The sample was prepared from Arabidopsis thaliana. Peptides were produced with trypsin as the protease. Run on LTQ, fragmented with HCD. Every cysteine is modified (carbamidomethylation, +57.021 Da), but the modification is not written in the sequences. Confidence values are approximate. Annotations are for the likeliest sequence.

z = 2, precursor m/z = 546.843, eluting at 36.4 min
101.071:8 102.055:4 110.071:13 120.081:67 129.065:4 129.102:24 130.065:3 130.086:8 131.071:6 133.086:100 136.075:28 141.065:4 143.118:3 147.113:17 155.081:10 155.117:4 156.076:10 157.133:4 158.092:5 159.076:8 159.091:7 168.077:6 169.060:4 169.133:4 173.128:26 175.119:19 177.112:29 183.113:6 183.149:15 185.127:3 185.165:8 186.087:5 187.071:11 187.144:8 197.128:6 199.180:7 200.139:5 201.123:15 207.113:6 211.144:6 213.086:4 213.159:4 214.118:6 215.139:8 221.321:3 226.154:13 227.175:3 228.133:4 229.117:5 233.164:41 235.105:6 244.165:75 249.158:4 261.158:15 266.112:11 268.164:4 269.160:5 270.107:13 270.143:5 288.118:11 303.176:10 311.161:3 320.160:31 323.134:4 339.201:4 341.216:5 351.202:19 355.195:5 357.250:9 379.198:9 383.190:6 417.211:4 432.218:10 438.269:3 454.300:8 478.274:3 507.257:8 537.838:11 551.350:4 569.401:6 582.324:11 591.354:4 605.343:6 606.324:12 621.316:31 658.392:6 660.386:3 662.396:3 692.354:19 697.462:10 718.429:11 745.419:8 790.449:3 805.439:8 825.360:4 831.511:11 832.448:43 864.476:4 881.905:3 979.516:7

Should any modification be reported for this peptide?
No, nothing to report.

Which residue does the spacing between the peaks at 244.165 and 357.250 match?
The observed gap, 113.085, agrees with the residue mass of leucine or isoleucine (L/I), 113.084.

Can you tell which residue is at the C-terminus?
That is lysine (K).

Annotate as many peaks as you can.
m/z 147.113: y_1 +K
m/z 244.165: y_2 +P
m/z 357.250: y_3 +I
m/z 569.401: y_5 +VI
m/z 697.462: y_6 +Q
m/z 454.300: y_8^2+ +PI
m/z 186.087: b_2 +QG
m/z 129.102: y_1-18
m/z 130.086: y_1-17
m/z 226.154: y_2-18
m/z 168.077: b_2-18
m/z 169.060: b_2-17
m/z 266.112: b_3-17
m/z 379.198: b_4-17
m/z 507.257: b_5-17
m/z 605.343: b_6-18
m/z 606.324: b_6-17
m/z 718.429: b_7-18
m/z 831.511: b_8-18
m/z 101.071: a_1
m/z 158.092: a_2
m/z 537.838: parent-18^2+
m/z 268.164: internal GPI
m/z 339.201: internal PIQ
m/z 341.216: internal IQV
m/z 438.269: internal PIQV
m/z 551.350: internal PIQVI

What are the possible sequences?
1. QGPIQVIIPK, 99%

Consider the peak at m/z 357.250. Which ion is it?
Identity of m/z 357.250: y_3 - the last 3 residues (IPK), charge 1+.

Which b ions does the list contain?
b2.

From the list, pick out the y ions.
y1, y2, y3, y5, y6 and y8.